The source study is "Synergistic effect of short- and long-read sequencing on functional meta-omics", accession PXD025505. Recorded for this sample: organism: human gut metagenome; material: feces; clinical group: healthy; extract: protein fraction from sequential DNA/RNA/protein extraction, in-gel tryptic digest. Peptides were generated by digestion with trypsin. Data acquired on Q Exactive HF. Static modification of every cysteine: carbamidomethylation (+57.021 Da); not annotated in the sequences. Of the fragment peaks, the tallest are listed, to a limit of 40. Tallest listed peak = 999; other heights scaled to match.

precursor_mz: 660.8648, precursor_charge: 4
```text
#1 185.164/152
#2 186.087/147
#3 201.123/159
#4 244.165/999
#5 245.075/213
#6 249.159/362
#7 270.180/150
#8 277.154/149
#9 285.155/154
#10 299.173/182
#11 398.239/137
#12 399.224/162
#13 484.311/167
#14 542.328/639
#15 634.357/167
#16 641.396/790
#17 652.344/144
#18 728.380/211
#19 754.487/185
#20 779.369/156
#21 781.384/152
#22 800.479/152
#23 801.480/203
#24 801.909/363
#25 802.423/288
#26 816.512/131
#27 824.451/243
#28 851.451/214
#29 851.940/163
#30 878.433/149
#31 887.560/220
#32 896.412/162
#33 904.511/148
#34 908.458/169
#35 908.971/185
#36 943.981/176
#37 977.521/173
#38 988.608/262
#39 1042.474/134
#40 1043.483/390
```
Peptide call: IKIEPNEPGKGYEFVNAIVGGAIPK
ID confidence: good, 90%
Modified residues: none
Formula: C122H194N30O35
Mass error: -0.8 ppm
Backbone bonds with an ion: 10 of 24
Measured neutral mass: 2639.430 Da
Order not shown by the fragments: I1-E4, P5-E7, P8-E13, G20-I23, P24-K25
Fragment assignments: {"186.087": "NA internal", "244.165": "y2", "270.180": "IVG internal", "285.155": "VNA internal", "299.173": "NAI internal", "398.239": "VNAI internal", "484.311": "b4", "542.328": "y6", "641.396": "y7", "728.380": "b13^2", "754.487": "y8", "801.909": "b14^2", "824.451": "b7", "851.451": "b15^2", "908.458": "b16^2", "943.981": "b17^2"}